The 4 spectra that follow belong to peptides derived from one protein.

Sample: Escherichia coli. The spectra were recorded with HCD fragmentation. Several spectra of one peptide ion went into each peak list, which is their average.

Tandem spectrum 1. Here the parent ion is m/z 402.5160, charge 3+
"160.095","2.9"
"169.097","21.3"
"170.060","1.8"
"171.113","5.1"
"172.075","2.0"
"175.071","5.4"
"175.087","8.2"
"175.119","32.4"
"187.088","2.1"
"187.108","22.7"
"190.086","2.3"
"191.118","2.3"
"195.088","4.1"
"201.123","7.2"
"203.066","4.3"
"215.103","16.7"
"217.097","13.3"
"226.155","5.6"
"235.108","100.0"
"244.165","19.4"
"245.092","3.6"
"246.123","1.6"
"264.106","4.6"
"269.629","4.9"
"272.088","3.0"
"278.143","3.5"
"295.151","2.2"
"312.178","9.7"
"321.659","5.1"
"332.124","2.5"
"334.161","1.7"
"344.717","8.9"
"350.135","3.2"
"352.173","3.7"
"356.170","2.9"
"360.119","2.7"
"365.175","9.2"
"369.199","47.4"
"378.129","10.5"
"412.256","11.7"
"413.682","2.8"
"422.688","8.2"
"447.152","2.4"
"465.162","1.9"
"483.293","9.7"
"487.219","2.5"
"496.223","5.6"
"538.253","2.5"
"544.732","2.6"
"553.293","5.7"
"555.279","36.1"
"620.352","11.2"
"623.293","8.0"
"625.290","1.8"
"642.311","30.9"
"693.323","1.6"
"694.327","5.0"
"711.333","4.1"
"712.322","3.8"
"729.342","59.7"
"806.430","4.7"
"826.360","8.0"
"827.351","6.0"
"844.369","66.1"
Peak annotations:
* 175.119 = y1+ +R
* 312.178 = y2+ +H
* 369.199 = y3+ +G
* 555.279 = y4+ +W
* 278.143 = y4++
* 642.311 = y5+ +S
* 321.659 = y5++
* 729.342 = y6+ +S
* 365.175 = y6++
* 844.369 = y7+ +D
* 422.688 = y7++
* 496.223 = y8++ +F
* 215.103 = b2+ +VD
* 295.151 = y2-NH3+
* 352.173 = y3-NH3+
* 538.253 = y4-NH3+
* 269.629 = y4-NH3++
* 625.290 = y5-NH3+
* 711.333 = y6-H2O+
* 712.322 = y6-NH3+
* 356.170 = y6-H2O++
* 826.360 = y7-H2O+
* 827.351 = y7-NH3+
* 413.682 = y7-H2O++
* 487.219 = y8-H2O++
* 544.732 = y9-H2O++
* 187.108 = a2+
* 175.071 = SS internal
* 195.088 = GH internal
* 203.066 = DS internal
* 332.124 = FDS-H2O internal
* 350.135 = FDS internal
* 378.129 = DFD internal
* 465.162 = DFDS internal
Sequence: VDFDSSWGHR (0.99)

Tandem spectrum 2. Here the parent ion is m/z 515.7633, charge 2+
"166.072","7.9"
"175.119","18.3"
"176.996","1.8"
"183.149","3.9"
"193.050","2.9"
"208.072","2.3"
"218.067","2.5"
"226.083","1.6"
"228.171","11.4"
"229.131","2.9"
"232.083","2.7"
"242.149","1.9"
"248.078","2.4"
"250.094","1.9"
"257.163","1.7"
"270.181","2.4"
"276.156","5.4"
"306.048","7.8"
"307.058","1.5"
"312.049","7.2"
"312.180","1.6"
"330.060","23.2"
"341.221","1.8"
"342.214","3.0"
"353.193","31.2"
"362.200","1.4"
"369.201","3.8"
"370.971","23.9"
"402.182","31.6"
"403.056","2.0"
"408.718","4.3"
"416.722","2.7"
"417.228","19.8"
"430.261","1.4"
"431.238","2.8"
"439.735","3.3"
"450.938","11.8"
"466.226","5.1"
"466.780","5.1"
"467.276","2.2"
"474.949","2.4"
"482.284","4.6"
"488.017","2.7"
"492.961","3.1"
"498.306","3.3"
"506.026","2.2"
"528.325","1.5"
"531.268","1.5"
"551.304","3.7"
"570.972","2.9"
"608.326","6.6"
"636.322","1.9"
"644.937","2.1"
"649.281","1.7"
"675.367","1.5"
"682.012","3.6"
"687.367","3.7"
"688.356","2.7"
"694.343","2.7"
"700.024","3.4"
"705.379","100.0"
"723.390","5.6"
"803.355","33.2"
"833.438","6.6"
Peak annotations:
* 175.119 = y1+ +R
* 312.180 = y2+ +H
* 369.201 = y3+ +G
* 482.284 = y4+ +L
* 649.281 = y5+ +S(+79.97)
* 803.355 = y7+ +PG
* 402.182 = y7++
* 466.226 = y8++ +K
* 228.171 = b2+ +VK
* 551.304 = y5-H3PO4+
* 276.156 = y5-H3PO4++
* 608.326 = y6-H3PO4+
* 705.379 = y7-H3PO4+
* 353.193 = y7-H3PO4++
Sequence: VKPGS(+79.97)LGHR (0.99)

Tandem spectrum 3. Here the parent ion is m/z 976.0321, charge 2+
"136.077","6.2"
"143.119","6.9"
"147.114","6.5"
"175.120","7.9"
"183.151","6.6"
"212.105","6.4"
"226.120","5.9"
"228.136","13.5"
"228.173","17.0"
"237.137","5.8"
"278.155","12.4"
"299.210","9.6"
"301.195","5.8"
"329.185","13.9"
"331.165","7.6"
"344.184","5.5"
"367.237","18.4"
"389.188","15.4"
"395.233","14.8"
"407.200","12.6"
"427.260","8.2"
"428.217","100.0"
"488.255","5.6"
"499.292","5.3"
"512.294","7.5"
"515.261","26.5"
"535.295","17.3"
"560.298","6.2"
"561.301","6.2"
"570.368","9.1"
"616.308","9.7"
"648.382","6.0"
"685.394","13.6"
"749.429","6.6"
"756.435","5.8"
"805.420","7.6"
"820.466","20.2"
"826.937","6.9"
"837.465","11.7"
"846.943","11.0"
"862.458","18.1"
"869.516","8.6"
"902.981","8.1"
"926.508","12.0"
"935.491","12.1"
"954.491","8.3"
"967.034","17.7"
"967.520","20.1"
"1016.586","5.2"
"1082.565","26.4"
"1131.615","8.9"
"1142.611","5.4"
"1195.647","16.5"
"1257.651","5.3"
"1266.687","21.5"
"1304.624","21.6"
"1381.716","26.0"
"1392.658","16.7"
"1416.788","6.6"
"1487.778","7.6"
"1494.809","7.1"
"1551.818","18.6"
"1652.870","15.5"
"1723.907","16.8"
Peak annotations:
* 147.114 = y1+ +K
* 278.155 = y2+ +M
* 407.200 = y3+ +E
* 535.295 = y4+ +K
* 648.382 = y5+ +I
* 749.429 = y6+ +T
* 820.466 = y7+ +A
* 935.491 = y8+ +D
* 1082.565 = y9+ +F
* 1195.647 = y10+ +L
* 1266.687 = y11+ +A
* 1381.716 = y12+ +D
* 1494.809 = y13+ +L
* 1551.818 = y14+ +G
* 1652.870 = y15+ +T
* 826.937 = y15++
* 1723.907 = y16+ +A
* 862.458 = y16++
* 926.508 = y17++ +K
* 228.173 = b2+ +VK
* 299.210 = b3+ +A
* 570.368 = b6+ +TGL
* 685.394 = b7+ +D
* 756.435 = b8+ +A
* 869.516 = b9+ +L
* 1016.586 = b10+ +F
* 1131.615 = b11+ +D
* 1416.788 = b14+ +ATI
* 837.465 = b16++ +KE
* 902.981 = b17++ +M
* 389.188 = y3-H2O+
* 967.034 = precursor-H2O++
* 967.520 = precursor-NH3++
* 301.195 = KAT internal
Sequence: VKATGLDALFDATIKEMK (0.99)

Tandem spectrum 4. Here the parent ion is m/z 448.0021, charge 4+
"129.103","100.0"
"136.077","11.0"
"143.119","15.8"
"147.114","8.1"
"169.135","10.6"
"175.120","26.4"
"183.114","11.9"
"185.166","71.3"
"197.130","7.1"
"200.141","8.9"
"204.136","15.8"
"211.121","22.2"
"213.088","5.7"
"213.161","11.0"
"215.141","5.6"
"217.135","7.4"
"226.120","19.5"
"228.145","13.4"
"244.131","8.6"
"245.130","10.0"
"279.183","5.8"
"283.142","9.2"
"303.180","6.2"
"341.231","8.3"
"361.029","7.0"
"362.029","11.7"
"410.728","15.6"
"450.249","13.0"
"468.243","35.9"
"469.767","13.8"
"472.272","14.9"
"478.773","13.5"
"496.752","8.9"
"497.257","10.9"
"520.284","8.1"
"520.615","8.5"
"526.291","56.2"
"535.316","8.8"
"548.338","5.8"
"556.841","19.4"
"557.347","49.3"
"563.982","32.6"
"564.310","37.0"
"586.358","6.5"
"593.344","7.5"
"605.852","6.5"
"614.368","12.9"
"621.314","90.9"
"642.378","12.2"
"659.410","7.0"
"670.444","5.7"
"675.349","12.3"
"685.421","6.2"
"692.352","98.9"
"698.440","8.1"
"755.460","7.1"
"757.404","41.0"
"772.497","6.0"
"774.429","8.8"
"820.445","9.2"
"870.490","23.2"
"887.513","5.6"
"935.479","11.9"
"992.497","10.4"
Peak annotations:
* 175.120 = y1+ +R
* 303.180 = y2+ +Q
* 450.249 = y3+ +F
* 621.314 = y5+ +GN
* 692.352 = y6+ +A
* 820.445 = y7+ +K
* 410.728 = y7++
* 935.479 = y8+ +D
* 468.243 = y8++
* 992.497 = y9+ +G
* 496.752 = y9++
* 526.291 = y14+++
* 563.982 = y15+++ +I
* 213.161 = b2+ +VI
* 185.166 = a2+
* 200.141 = KA internal
* 217.135 = PF-CO internal
* 228.145 = AR internal
* 244.131 = DK internal
* 245.130 = PF internal
* 341.231 = IAR internal
* 472.272 = ARPF internal
* 497.257 = y9++ isotope
* 564.310 = y15+++ isotope
Sequence: VIARPFIGDKAGNFQR (0.99)

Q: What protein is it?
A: Phosphopentomutase (deoB, P0A6K6).

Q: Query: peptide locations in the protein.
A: VIARPFIGDKAGNFQR (211-226), VKATGLDALFDATIKEMK (273-290), VDFDSSWGHR (303-312), VKPGSLGHR (373-381).

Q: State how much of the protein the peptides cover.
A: The peptides include 53 of the 407 residues of the protein (13%).